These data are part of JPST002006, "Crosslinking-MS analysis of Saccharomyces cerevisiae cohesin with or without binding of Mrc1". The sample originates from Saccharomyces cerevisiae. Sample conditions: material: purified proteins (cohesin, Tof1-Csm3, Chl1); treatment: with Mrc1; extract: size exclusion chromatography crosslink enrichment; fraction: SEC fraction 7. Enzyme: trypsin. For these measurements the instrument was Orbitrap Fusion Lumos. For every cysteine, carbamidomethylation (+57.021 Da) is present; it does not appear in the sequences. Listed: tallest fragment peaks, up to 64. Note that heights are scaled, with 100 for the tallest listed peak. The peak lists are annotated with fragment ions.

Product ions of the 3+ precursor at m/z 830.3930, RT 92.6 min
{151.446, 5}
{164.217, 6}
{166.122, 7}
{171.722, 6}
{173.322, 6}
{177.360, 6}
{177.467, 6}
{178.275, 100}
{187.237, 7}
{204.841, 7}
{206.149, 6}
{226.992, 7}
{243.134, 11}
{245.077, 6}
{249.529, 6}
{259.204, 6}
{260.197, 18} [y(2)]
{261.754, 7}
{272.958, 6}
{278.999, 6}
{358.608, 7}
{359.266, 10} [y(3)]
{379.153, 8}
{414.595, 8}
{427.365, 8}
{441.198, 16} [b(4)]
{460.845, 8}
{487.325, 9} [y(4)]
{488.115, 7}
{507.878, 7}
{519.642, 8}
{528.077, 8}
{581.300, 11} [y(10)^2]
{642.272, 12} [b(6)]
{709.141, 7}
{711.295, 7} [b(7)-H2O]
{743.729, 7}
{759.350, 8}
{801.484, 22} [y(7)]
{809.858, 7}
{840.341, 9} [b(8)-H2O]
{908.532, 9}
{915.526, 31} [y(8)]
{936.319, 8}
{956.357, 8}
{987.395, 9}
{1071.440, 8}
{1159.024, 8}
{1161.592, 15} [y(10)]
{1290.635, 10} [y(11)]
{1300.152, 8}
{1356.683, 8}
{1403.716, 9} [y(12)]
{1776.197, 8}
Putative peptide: (-17.03)-QSELNSSEDILEDMNSNLQVLK [good]
PTMs: cyclisation to pyroglutamate on the N-terminus
Elemental formula: C103H169N27O42S
Calculated monoisotopic mass: 2488.1639 Da
Matched intensity: 32%
Bonds covered: 10 of 21
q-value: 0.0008
Protein match: Structural maintenance of chromosomes protein 1 (SMC1, P32908)
Residues: 899-920
Protein's organism: Saccharomyces cerevisiae
Neutral mass: 2488.157 Da
Order not shown by the fragments: Q1-L4, N5-S6, S7-I10, D13-M14, S16-L18, L21-K22